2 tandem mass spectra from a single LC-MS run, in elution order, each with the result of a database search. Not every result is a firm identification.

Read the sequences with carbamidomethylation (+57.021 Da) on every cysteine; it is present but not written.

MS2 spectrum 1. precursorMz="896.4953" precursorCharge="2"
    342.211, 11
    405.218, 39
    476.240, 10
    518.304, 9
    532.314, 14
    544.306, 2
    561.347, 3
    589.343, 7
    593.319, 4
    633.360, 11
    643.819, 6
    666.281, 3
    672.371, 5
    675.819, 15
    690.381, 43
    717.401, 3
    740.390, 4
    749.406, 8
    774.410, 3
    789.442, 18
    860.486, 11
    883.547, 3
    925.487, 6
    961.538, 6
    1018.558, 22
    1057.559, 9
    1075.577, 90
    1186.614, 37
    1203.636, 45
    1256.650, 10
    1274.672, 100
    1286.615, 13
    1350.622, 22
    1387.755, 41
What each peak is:
  532.314 y5
  633.360 y6 +T
  690.381 y7 +G
  789.442 y8 +V
  860.486 y9 +A
  961.538 y10 +T
  1018.558 y11 +G
  1075.577 y12 +G
  1203.636 y13 +Q
  1274.672 y14 +A
  1387.755 y15 +L
  405.218 b3 +IYQ
  518.304 b4 +L
  589.343 b5 +A
  717.401 b6 +Q
  774.410 b7 +G
  672.371 y7-H2O
  1057.559 y12-H2O
  1186.614 y13-NH3
  593.319 y13-H2O++
  1256.650 y14-H2O
  749.406 y16-H2O++
Rank 1: IYQLAQGGTAVGTGLNTK (0.90)
Formula: C78H130N22O26
Mass error: +13.0 ppm
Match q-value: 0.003
Precursor neutral mass: 1790.976 Da
Order taken from the database: I1-Q3, G14-K18

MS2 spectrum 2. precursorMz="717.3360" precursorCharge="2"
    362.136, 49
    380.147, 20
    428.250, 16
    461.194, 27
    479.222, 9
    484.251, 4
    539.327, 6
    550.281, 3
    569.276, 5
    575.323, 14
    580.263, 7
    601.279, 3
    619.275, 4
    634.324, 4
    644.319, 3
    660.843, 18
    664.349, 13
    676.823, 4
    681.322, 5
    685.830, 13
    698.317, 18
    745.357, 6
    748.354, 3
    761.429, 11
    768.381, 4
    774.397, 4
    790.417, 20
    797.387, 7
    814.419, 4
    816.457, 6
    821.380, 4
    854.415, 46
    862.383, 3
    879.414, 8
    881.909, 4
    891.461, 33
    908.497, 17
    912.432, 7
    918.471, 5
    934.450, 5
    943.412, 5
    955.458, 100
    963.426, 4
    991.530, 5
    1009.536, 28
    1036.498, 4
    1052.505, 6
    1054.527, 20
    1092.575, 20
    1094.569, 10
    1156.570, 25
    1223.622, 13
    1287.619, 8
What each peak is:
  569.276 y4
  698.317 y5 +E
  797.387 y6 +V
  854.415 y7 +G
  955.458 y8 +T
  1054.527 y9 +V
  380.147 b3 +[Formyl]-SYT
  580.263 b5 +VT
  634.324 y5-CH4SO
  790.417 y7-CH4SO
  891.461 y8-CH4SO
  362.136 b3-H2O
  619.275 b6-H2O
Rank 1: [Formyl]-SYTVTGVEM[Oxidation]FQK (0.65); S[Formyl]YTVTGVEM[Oxidation]FQK (0.10); SYT[Formyl]VTGVEM[Oxidation]FQK (0.10)
Precursor neutral mass: 1432.657 Da

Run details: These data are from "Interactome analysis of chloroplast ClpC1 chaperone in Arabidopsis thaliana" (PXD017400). Species: Arabidopsis thaliana. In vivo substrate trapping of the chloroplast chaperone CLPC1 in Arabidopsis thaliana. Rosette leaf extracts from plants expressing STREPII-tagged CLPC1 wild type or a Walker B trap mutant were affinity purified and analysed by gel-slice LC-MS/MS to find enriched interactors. Conditions of this sample: material: rosette leaf, StrepTactin affinity eluate. The enzyme used for digestion was trypsin. The instrument in this experiment was Q Exactive.